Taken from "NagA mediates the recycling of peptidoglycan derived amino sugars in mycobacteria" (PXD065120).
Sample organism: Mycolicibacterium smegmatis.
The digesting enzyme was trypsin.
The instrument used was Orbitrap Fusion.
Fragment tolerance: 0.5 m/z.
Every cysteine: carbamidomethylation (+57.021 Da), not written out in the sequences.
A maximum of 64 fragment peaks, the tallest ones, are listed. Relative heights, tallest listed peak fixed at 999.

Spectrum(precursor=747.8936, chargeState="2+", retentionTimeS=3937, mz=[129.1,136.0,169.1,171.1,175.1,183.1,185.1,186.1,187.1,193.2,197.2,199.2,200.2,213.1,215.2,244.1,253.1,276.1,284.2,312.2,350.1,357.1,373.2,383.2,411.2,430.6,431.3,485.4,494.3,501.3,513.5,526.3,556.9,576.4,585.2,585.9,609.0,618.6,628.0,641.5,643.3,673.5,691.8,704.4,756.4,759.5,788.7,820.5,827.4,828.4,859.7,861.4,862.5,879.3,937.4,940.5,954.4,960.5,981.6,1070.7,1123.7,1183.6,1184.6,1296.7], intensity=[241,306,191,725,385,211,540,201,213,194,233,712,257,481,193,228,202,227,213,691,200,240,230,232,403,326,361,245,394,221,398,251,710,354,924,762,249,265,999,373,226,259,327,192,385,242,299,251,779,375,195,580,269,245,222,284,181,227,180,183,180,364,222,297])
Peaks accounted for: 136.0 (immonium Y); 171.1 (a(2)); 175.1 (y(1)); 199.2 (b(2)); 276.1 (y(2)); 284.2 (a(3)); 312.2 (b(3)); 756.4 (y(6)); 827.4 (y(7)); 828.4 (y(7) iso1); 940.5 (y(8)); 1183.6 (y(10)); 1184.6 (y(10) iso1); 1296.7 (y(11))
Peptide candidates:
- VVIDQIASYTETR, 0.99
Mods: none; Molecular formula: C65H107N17O23; Precursor error: +0.0 ppm; Bond coverage: 7 of 12; Protein's organism: Mycolicibacterium smegmatis; Measured neutral mass: 1493.773 Da; Stretches of unproven order: D4-Q5, S8-E11